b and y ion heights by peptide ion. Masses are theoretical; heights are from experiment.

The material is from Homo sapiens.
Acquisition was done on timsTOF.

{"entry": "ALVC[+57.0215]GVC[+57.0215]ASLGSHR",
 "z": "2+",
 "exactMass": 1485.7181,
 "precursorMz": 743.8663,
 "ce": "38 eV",
 "productMz": [399.210, 444.228, 456.231, 501.249, 600.317, 656.347, 727.385, 760.348, 887.415, 918.417, 986.484, 1043.505, 1088.523, 1203.536, 1302.604],
 "abundance": [53, 46, 31, 21, 89, 24, 73, 36, 100, 65, 33, 65, 68, 50, 43],
 "assignment": ["y3", "b4", "y4", "b5", "b6", "y6", "y7", "b7", "y8", "b9", "y9", "y10", "b11", "y11", "y12"]}

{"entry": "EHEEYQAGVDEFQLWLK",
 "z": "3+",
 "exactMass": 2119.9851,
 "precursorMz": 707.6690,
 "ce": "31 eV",
 "productMz": [260.197, 267.109, 396.151, 408.662, 444.180, 446.276, 472.691, 522.225, 525.194, 539.782, 559.360, 687.419, 688.257, 781.823, 816.316, 834.487, 887.353, 944.374, 963.530, 1043.443, 1078.557, 1177.625, 1234.647, 1287.512, 1305.684],
 "abundance": [54, 48, 18, 91, 49, 59, 53, 82, 20, 77, 70, 51, 60, 48, 60, 70, 32, 100, 36, 35, 77, 43, 19, 38, 22],
 "assignment": ["y2", "b2", "b3", "b6++", "b7++", "y3", "b8++", "b9++", "b4", "y8++", "y4", "y5", "b5", "b13++", "b6", "y6", "b7", "b8", "y7", "b9", "y8", "y9", "y10", "b11", "y11"]}

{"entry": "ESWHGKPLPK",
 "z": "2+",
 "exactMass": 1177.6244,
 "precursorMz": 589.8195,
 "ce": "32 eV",
 "productMz": [244.166, 357.250, 403.161, 454.302, 540.220, 582.397, 597.242, 639.419, 725.337, 776.478, 822.389, 935.473, 962.557, 1032.526],
 "abundance": [51, 31, 41, 100, 41, 33, 48, 93, 91, 68, 25, 90, 23, 28],
 "assignment": ["y2", "y3", "b3", "y4", "b4", "y5", "b5", "y6", "b6", "y7", "b7", "b8", "y8", "b9"]}

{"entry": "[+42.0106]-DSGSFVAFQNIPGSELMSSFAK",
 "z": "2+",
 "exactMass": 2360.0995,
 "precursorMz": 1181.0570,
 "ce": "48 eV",
 "productMz": [365.218, 389.130, 452.250, 536.199, 539.282, 635.267, 670.323, 706.304, 783.407, 853.373, 912.450, 1056.503, 1095.474, 1153.556, 1208.558, 1266.640, 1655.810],
 "abundance": [55, 37, 58, 52, 48, 56, 35, 77, 30, 50, 65, 86, 28, 30, 100, 23, 26],
 "assignment": ["y3", "b4", "y4", "b5", "y5", "b6", "y6", "b7", "y7", "b8", "y8", "y10", "b10", "y11", "b11", "y12", "y15"]}

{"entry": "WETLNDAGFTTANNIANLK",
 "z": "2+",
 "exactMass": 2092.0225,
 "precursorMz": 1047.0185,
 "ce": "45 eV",
 "productMz": [644.304, 830.368, 857.484, 958.532, 1059.579, 1206.648, 1263.669, 1648.760],
 "abundance": [32, 74, 51, 52, 100, 54, 27, 41],
 "assignment": ["b5", "b7", "y8", "y9", "y10", "y11", "y12", "b15"]}

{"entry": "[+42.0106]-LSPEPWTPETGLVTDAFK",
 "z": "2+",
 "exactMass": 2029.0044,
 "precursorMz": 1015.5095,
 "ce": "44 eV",
 "productMz": [243.134, 294.181, 365.218, 469.229, 480.245, 566.282, 581.293, 752.361, 850.467, 853.409, 950.462, 951.515, 1177.610, 1180.552, 1237.573, 1278.658, 1350.658, 1449.726, 1561.790],
 "abundance": [18, 29, 37, 100, 33, 15, 35, 12, 29, 42, 18, 21, 18, 30, 20, 22, 24, 22, 20],
 "assignment": ["b2", "y2", "y3", "b4", "y4", "b5", "y5", "b6", "y8", "b7", "b8", "y9", "y11", "b10", "b11", "y12", "b12", "b13", "y14"]}

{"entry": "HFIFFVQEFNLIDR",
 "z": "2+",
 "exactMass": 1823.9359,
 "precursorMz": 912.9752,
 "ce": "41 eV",
 "productMz": [285.135, 290.146, 398.219, 403.230, 516.314, 545.287, 630.357, 692.355, 777.425, 791.424, 906.468, 919.482, 1034.526, 1048.525, 1133.595, 1280.663, 1309.636, 1422.720, 1427.732, 1540.816, 1687.884],
 "abundance": [72, 41, 100, 48, 53, 64, 61, 48, 31, 46, 48, 71, 78, 61, 49, 36, 33, 63, 38, 33, 25],
 "assignment": ["b2", "y2", "b3", "y3", "y4", "b4", "y5", "b5", "y6", "b6", "y7", "b7", "y8", "b8", "y9", "y10", "b10", "b11", "y11", "y12", "y13"]}

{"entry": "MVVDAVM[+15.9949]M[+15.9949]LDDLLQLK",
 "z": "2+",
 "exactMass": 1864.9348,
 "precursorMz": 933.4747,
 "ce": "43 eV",
 "productMz": [231.116, 260.197, 330.185, 388.255, 445.212, 501.340, 516.249, 614.424, 615.317, 729.451, 844.477, 909.388, 957.562, 1022.472, 1104.597, 1137.499, 1251.632, 1252.526, 1350.701, 1365.610, 1421.738, 1478.694, 1536.765],
 "abundance": [60, 86, 38, 34, 55, 100, 31, 45, 51, 97, 40, 33, 17, 28, 47, 34, 39, 36, 35, 28, 53, 33, 16],
 "assignment": ["b2", "y2", "b3", "y3", "b4", "y4", "b5", "y5", "b6", "y6", "y7", "b8", "y8", "b9", "y9", "b10", "y10", "b11", "y11", "b12", "y12", "b13", "y13"]}

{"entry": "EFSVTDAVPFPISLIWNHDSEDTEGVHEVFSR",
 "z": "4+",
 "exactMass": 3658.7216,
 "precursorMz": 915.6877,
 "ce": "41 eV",
 "productMz": [277.118, 364.150, 387.698, 437.233, 463.219, 508.288, 530.265, 564.266, 637.330, 638.302, 679.293, 746.339, 750.330, 774.389, 849.399, 873.458, 930.479, 1022.443, 1027.523, 1059.522, 1078.985, 1179.043, 1284.112, 1357.646, 1406.172],
 "abundance": [55, 39, 43, 50, 39, 29, 51, 85, 35, 27, 68, 21, 54, 62, 26, 30, 20, 76, 38, 33, 22, 49, 100, 70, 30],
 "assignment": ["b2", "b3", "y6++", "y7++", "b4", "y4", "y9++", "b5", "y5", "y11++", "b6", "y13++", "b7", "y6", "b8", "y7", "y8", "y17++", "b18++", "y9", "y18++", "y20++", "y22++", "y23++", "y24++"]}

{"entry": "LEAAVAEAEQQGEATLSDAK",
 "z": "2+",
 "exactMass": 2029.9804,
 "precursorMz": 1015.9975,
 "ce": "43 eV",
 "productMz": [385.208, 420.209, 484.277, 533.293, 555.314, 634.341, 705.378, 891.442, 1019.500, 1276.602, 1326.617, 1347.639, 1547.718],
 "abundance": [100, 34, 50, 37, 61, 26, 46, 24, 36, 26, 21, 59, 25],
 "assignment": ["b4", "y4", "b5", "y5", "b6", "y6", "y7", "y9", "y10", "y12", "b13", "y13", "y15"]}